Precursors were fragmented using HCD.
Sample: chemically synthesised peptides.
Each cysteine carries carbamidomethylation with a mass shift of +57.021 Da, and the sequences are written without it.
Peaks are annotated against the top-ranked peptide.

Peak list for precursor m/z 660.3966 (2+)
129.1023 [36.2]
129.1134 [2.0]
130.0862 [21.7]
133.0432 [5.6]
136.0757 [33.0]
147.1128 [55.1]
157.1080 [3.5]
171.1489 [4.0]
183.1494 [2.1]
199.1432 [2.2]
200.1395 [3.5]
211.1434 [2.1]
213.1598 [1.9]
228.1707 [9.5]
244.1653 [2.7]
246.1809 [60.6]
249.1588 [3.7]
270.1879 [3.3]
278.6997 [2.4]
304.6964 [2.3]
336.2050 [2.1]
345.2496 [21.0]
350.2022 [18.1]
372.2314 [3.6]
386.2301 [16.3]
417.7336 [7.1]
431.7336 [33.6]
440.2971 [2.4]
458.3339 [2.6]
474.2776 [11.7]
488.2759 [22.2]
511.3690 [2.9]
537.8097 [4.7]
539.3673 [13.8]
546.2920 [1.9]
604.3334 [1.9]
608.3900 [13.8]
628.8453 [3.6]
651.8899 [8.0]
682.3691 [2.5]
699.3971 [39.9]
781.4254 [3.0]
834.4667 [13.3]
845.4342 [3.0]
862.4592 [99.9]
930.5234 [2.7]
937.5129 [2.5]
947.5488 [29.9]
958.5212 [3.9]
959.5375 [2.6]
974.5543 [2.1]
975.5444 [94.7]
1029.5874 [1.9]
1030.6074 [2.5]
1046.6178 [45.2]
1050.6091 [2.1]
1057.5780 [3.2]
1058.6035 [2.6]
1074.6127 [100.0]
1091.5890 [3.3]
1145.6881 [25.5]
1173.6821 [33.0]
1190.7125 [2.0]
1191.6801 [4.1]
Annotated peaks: y1 at 147.1128, y2 at 246.1809, y3 at 345.2496, y4 at 458.3339, y6 at 781.4254, y8 at 937.5129, y9 at 1050.6091, b4 at 440.2971, b5 at 539.3673, b6 at 699.3971, b6^2+ at 350.2022, b7 at 862.4592, b7^2+ at 431.7336, b8 at 975.5444, b8^2+ at 488.2759, b9 at 1074.6127, b9^2+ at 537.8097, b10 at 1173.6821, y1-H2O at 129.1023, y1-NH3 at 130.0862, y2-H2O at 228.1707, b6-NH3 at 682.3691, b7-NH3 at 845.4342, b8-NH3 at 958.5212, b9-NH3 at 1057.5780, a1 at 129.1134, a5 at 511.3690, a7 at 834.4667, a8 at 947.5488, a9 at 1046.6178, a10 at 1145.6881, parent-NH3^2+ at 651.8899, internal VV-CO at 171.1489, internal VV at 199.1432, internal IV at 213.1598, immonium C(cam) at 133.0432, immonium Y at 136.0757
Hits:
  RLLGVCYIVVK, very strong, 99%
Mods: only the fixed ones | Calculated monoisotopic mass: 1318.7795 Da | Error: -0.7 ppm | Matched intensity: 89% | Backbone bonds with an ion: 9 of 10 | Observed mass: 1318.779 Da | Order taken from the database: R1-L2